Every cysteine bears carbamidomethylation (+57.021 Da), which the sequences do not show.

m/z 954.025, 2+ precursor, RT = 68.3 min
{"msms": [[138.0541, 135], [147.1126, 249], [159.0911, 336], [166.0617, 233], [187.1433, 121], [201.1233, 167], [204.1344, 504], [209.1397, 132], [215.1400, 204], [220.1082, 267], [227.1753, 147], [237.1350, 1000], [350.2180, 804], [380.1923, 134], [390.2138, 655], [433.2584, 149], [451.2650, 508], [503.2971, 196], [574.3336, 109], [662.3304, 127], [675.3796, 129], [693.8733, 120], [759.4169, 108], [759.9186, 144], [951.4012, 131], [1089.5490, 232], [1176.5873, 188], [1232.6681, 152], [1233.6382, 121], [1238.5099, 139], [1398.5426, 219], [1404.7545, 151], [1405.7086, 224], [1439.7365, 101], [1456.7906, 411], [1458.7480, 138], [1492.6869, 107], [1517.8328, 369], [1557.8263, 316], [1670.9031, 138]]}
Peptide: VHLPEVRVQVWFQNR, weak, 60%
Neutral mass: 1906.035 Da
Peaks accounted for: b2 237.1350; b3 350.2180; imm(W) 159.0911; y12 1557.8263; y9 1232.6681; y13 1670.9031; a2 209.1397; b6 675.3796

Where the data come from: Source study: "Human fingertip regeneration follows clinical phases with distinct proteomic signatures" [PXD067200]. The origin of the sample is Homo sapiens. Recorded for this sample: material: wound fluid; clinical group: fingertip amputation wound; treatment: silicone finger cap. enzyme=trypsin. Recorded on Q Exactive HF.